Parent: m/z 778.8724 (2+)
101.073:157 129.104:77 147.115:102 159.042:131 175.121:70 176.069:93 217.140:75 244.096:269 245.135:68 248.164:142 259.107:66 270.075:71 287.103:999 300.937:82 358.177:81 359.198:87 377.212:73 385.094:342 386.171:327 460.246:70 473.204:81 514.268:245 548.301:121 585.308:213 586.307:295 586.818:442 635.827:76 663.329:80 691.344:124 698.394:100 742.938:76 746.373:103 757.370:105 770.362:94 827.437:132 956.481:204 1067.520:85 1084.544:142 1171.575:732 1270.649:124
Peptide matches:
- (carb)-DQVSQEEIAHETK - 0.85
PTMs: carbamylation on the N-terminus; Molecular formula: C63H101N19O27; Theoretical neutral mass: 1555.7114 Da; Precursor mass error: +12.1 ppm; Backbone bonds with an ion: 12 of 12; Observed mass: 1555.730 Da; Order taken from the database: none
Fragment assignments:
| m/z | ion |
|---|---|
| 101.073 | immonium Q |
| 129.104 | y1-H2O |
| 147.115 | y1 |
| 159.042 | b1 |
| 248.164 | y2 |
| 259.107 | a2 |
| 270.075 | b2-NH3 |
| 287.103 | b2 |
| 358.177 | a3 |
| 359.198 | y3-H2O |
| 377.212 | y3 |
| 386.171 | b3 |
| 473.204 | b4 |
| 514.268 | y4 |
| 585.308 | y5 |
| 635.827 | y11^2+ |
| 691.344 | y12-NH3^2+ |
| 698.394 | y6 |
| 770.362 | precursor-NH3^2+ |
| 827.437 | y7 |
| 956.481 | y8 |
| 1067.520 | y9-NH3 |
| 1084.544 | y9 |
| 1171.575 | y10 |
| 1270.649 | y11 |

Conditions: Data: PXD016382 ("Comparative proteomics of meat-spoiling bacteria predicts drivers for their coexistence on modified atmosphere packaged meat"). Recorded for this sample: material: bacterial cells; medium: meat simulation medium; time: exponential growth phase. Cleaved with trypsin. The instrument was Q Exactive HF-X, and the fragmentation method was HCD.